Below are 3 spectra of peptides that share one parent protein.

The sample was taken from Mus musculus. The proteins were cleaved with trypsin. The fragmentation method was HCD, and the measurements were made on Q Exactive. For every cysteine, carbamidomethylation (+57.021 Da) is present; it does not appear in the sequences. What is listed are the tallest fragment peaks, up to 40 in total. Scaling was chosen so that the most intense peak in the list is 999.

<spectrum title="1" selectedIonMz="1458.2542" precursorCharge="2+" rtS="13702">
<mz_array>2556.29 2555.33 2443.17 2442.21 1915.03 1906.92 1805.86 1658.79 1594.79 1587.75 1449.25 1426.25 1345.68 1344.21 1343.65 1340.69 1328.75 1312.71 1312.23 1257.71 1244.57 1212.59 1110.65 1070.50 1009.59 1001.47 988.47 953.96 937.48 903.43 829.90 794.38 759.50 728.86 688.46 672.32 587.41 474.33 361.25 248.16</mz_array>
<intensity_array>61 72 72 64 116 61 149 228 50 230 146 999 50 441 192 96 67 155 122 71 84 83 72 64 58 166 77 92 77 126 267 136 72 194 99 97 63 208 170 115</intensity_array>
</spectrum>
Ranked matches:
1) (ac)-ADLRQLM(ox)DNEVLMAFTSYATIILTK	confident
Fragment ions: y2 at 248.16; y3 at 361.25; y4 at 474.33; y5 at 587.41; y6 at 688.46; b12(2+) at 728.86; y7 at 759.50; b13(2+) at 794.38; b14(2+) at 829.90; b15(2+) at 903.43; b8-CH4SO at 937.48; b16(2+) at 953.96; b17-H2O(2+) at 988.47; b8 at 1001.47; y9 at 1009.59; b18-NH3(2+) at 1070.50; y10 at 1110.65; b21-H2O(2+) at 1212.59; b10 at 1244.57; y11 at 1257.71; y12 at 1328.75; y23(2+) at 1344.21; precursor-CH4SO(2+) at 1426.25; precursor-H2O(2+) at 1449.25; b13 at 1587.75; b14-CH4SO at 1594.79; b14 at 1658.79; b15 at 1805.86; b16 at 1906.92; y17 at 1915.03

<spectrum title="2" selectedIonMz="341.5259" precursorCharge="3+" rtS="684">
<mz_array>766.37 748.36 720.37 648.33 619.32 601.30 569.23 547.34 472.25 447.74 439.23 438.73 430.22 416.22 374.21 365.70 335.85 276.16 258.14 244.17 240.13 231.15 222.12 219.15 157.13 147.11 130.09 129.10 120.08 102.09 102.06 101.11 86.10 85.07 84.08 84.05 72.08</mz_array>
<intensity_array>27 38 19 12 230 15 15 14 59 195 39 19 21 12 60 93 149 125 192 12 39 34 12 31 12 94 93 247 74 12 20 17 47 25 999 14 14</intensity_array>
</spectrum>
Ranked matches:
1) KFVRTDEK	confident
Fragment ions: immonium V at 72.08; immonium E-H2O at 84.05; immonium K-NH3 at 84.08; a1 at 101.11; immonium E at 102.06; immonium F at 120.08; y1-H2O at 129.10; y1-NH3 at 130.09; y1 at 147.11; y2-H2O at 258.14; y2 at 276.16; precursor-NH3(3+) at 335.85; b6-NH3(2+) at 365.70; b6(2+) at 374.21; b7-NH3(2+) at 430.22; b7(2+) at 438.73; y7-NH3(2+) at 439.23; y7(2+) at 447.74; internal VRTD at 472.25; y5 at 648.33

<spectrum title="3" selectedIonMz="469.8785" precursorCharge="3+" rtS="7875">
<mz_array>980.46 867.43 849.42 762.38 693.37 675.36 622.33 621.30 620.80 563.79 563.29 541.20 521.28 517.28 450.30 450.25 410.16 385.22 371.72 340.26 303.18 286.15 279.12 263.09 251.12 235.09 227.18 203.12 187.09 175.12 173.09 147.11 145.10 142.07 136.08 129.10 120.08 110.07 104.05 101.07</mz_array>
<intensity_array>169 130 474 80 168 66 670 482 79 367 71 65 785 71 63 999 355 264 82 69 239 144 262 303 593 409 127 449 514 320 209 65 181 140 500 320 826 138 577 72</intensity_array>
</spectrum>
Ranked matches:
1) MMFMSSATAFQR	confident
Fragment ions: immonium Q at 101.07; immonium M at 104.05; immonium F at 120.08; internal AT-CO at 145.10; internal AT at 173.09; y1 at 175.12; a2 at 235.09; internal MF-CO at 251.12; b2 at 263.09; internal MF at 279.12; y2-NH3 at 286.15; y2 at 303.18; b3 at 410.16; y3 at 450.25; y4 at 521.28; b4 at 541.20; y5 at 622.33; y6-H2O at 675.36; y6 at 693.37; y7-H2O at 762.38; y8-H2O at 849.42; y8 at 867.43; y9-H2O at 980.46

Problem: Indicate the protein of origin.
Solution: Microsomal glutathione S-transferase 1 (Mgst1, Q91VS7).

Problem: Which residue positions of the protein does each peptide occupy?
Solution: ADLRQLMDNEVLMAFTSYATIILTK (2-26), MMFMSSATAFQR (27-38), KFVRTDEK (61-68).

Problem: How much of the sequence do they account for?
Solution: 45 of 155 residues, which is 29%.